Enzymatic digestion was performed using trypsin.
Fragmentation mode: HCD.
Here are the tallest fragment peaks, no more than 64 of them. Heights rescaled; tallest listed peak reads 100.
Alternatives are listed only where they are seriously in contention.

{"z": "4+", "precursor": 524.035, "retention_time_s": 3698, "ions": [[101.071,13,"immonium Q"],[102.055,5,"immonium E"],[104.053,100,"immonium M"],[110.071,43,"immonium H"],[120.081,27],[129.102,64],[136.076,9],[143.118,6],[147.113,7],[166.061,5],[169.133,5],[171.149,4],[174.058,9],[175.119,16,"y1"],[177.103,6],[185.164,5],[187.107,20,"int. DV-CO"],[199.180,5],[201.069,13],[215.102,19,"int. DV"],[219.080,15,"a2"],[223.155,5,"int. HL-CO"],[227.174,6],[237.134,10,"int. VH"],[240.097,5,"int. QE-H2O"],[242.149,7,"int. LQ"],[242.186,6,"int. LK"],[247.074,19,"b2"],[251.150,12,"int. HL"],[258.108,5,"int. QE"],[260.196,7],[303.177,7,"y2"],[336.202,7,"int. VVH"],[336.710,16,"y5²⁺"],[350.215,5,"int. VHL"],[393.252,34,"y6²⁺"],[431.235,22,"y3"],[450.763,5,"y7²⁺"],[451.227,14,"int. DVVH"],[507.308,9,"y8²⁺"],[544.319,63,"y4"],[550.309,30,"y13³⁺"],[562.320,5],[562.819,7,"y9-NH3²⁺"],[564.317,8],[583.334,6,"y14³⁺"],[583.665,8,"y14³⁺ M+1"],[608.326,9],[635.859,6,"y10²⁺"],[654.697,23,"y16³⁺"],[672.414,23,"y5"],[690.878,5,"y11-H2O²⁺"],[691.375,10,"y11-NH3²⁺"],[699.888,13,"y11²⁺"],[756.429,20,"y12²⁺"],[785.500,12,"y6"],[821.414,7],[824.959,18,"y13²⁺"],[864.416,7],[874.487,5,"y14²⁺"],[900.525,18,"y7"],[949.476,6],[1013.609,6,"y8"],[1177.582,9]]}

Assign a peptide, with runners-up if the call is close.
MDVVHLQEQLDLKLQQR (prob. 99%)

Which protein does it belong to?
Axonemal dynein light intermediate polypeptide 1 (DNALI1, O14645), residues 97 to 113.

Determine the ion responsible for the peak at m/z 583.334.
At m/z 583.334: y14³⁺, corresponding to the last 14 residues (VHLQEQLDLKLQQR), charge 3+.

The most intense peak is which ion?
The peak at m/z 104.053 comes from immonium M, that is, the immonium ion of methionine.